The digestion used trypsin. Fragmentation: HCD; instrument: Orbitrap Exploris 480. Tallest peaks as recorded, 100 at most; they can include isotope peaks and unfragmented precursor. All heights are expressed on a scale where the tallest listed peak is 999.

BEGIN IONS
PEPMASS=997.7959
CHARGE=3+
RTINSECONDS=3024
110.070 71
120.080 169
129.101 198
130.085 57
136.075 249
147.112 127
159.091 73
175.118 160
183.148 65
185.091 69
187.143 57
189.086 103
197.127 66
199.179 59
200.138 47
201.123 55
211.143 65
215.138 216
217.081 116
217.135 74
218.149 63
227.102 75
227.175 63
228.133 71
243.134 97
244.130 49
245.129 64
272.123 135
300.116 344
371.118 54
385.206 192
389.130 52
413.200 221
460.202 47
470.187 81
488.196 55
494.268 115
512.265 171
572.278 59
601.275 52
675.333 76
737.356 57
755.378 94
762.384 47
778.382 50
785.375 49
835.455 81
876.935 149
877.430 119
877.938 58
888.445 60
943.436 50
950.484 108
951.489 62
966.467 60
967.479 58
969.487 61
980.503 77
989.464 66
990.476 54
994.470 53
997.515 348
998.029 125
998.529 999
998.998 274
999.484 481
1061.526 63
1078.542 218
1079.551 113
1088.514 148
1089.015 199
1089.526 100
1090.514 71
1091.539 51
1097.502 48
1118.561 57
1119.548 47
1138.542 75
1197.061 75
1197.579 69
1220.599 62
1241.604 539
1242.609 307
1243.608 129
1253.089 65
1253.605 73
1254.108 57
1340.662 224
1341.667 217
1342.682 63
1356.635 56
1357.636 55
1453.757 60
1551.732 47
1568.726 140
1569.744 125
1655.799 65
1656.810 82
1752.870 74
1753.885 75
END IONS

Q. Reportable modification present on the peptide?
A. No modification to report.

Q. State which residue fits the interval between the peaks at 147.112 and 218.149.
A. For a gap of 71.037, the match is alanine (A), with residue mass 71.037.

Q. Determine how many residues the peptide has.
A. Residue count: 27.

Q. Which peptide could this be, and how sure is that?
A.
1) SENGVITDPFYLSPDHTLQDADNLMAK, probability 0.90

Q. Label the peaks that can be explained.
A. 110.070: immonium H | 120.080: immonium F | 129.101: y1-H2O | 130.085: y1-NH3 | 136.075: immonium Y | 147.112: y1 | 189.086: a2 | 200.138: y2-H2O | 201.123: y2-NH3 | 217.081: b2 | 218.149: y2 | 300.116: internal SPD | 371.118: b4-NH3 | 413.200: internal LSPD | 470.187: b5-NH3 | 762.384: y7 | 966.467: y17^2 | 1088.514: y19^2 | 1089.015: y19^2 13C | 1118.561: y10 | 1253.089: y22^2 | 1356.635: y12 | 1357.636: y12 13C | 1551.732: y14-NH3 | 1568.726: y14 | 1655.799: y15 | 1656.810: y15 13C

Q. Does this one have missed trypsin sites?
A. None.

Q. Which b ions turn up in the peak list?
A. b2.

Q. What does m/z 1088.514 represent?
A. The peak at m/z 1088.514 belongs to y19^2, i.e. the last 19 residues (PFYLSPDHTLQDADNLMAK), charge 2+.

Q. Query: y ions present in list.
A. y1, y2, y7, y10, y12, y14, y15, y17, y19 and y22.